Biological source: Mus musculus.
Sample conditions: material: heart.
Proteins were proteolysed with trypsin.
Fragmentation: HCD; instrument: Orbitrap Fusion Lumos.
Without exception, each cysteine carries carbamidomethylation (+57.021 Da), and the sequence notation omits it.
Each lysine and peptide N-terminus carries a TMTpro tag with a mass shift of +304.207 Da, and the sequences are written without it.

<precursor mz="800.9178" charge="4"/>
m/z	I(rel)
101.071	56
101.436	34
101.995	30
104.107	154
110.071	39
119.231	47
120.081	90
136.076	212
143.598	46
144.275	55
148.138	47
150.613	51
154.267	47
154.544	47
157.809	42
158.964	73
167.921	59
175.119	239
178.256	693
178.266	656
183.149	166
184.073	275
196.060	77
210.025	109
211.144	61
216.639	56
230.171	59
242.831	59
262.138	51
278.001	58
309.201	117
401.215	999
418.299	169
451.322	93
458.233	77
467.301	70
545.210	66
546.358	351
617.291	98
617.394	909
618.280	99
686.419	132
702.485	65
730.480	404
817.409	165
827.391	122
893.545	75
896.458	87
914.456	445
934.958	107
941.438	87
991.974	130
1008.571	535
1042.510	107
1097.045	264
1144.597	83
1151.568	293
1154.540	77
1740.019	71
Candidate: LQALYDPINPDRETLDQPSLTDPER - low, 50% / IQALYDPINPDRETLDQPSLTDPER - low, 50%
Peak annotations under the best match: 401.215 -> y3, 617.394 -> b3, 1008.571 -> b6, 914.456 -> y8, 730.480 -> b4, 546.358 -> b2, 1097.045 -> y19++, 175.119 -> y1, 136.076 -> immonium Y, 418.299 -> b1, 183.149 -> int. PI-CO, 817.409 -> y7, 991.974 -> y17++, 934.958 -> y16++, 1042.510 -> y9, 617.291 -> y5, 896.458 -> y8-H2O, 893.545 -> b5, 702.485 -> a4, 211.144 -> int. PI, 101.071 -> immonium Q